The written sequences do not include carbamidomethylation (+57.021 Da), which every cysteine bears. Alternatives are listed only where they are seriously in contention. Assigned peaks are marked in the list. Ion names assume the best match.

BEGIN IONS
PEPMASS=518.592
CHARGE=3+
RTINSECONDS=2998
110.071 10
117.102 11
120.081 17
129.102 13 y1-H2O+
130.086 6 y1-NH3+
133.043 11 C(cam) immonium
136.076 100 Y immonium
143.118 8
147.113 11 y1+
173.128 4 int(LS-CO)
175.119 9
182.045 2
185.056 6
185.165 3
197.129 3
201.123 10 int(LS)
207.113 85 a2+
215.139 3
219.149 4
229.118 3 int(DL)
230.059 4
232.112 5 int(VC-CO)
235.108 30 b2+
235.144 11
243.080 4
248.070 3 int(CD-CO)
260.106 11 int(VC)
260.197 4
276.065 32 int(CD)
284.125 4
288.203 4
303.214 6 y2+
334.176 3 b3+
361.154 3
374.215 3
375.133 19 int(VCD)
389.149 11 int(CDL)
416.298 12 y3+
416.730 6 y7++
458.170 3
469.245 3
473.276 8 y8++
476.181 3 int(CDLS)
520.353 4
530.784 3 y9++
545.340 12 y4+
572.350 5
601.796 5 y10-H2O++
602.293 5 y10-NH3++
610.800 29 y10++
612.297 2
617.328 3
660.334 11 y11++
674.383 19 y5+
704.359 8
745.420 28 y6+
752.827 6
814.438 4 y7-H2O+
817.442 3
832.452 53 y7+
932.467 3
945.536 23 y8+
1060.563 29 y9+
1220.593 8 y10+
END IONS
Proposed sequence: AYVCDLSAEEIRK (very high, 99%)
Chemical formula: C66H108N18O23S
Calculated mass: 1552.7555 Da
Explained intensity: 80%
Cleavages seen: 11 of 12
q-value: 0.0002
Observed mass: 1552.754 Da

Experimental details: Digest: trypsin. Instrument = Orbitrap Exploris 480; fragmentation = HCD.